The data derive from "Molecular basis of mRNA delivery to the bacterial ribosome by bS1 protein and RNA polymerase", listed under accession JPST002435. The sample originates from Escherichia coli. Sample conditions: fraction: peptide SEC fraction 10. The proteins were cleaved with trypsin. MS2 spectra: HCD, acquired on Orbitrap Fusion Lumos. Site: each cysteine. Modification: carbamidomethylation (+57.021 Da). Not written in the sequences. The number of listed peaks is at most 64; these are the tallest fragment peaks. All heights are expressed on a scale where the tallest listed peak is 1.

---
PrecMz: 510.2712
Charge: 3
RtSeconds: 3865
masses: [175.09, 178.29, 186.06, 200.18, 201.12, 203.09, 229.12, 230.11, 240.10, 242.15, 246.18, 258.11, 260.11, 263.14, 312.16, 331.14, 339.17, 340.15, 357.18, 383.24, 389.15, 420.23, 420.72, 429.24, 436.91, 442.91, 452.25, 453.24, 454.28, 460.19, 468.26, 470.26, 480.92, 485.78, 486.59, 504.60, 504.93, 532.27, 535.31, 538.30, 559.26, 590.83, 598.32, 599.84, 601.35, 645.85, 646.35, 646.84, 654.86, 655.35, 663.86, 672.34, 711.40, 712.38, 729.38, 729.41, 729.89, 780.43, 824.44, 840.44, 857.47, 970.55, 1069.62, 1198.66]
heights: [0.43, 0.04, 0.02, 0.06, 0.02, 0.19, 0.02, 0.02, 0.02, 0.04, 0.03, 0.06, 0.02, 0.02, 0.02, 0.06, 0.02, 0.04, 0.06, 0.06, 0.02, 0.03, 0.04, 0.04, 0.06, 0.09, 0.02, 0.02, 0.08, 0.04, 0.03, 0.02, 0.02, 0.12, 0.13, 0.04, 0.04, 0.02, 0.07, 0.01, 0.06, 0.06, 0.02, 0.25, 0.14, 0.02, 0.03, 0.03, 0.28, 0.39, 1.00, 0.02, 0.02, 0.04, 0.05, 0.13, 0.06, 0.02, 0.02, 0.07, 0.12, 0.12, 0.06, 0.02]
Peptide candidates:
* AMQEVLQQFAHVK [99%]
PTMs: none
Error: +3.3 ppm
Backbone bonds with an ion: 11 of 12
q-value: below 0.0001
Protein match: 2-oxoglutarate dehydrogenase E1 component (sucA, P0AFG5)
Measured neutral mass: 1527.792 Da
Residues whose order the peaks leave open: V12-K13
Interpreted peaks:
- 175.09: a_2
- 201.12: internal-EV-CO
- 203.09: b_2
- 229.12: internal-EV
- 230.11: internal-QE-CO
- 240.10: internal-QE-H2O
- 242.15: internal-LQ
- 246.18: y_2
- 258.11: internal-QE
- 260.11: internal-MQ
- 331.14: b_3
- 339.17: internal-QEV-H2O
- 357.18: internal-QEV
- 383.24: y_3
- 389.15: internal-MQE
- 420.72: y_7-NH3(2+)
- 429.24: y_7(2+)
- 442.91: y_11(3+)
- 454.28: y_4
- 460.19: b_4
- 470.26: internal-QEVL
- 485.78: y_8(2+)
- 486.59: y_12(3+)
- 504.60: precursor-NH3(3+)
- 504.93: precursor-NH3(3+) isotope
- 535.31: y_9(2+)
- 559.26: b_5
- 590.83: y_10-H2O(2+)
- 599.84: y_10(2+)
- 601.35: y_5
- 654.86: y_11-H2O(2+)
- 655.35: y_11-NH3(2+)
- 663.86: y_11(2+)
- 672.34: b_6
- 712.38: y_6-NH3
- 729.38: y_12(2+)
- 729.41: y_6
- 729.89: y_12(2+) isotope
- 840.44: y_7-NH3
- 857.47: y_7
- 970.55: y_8
- 1069.62: y_9
- 1198.66: y_10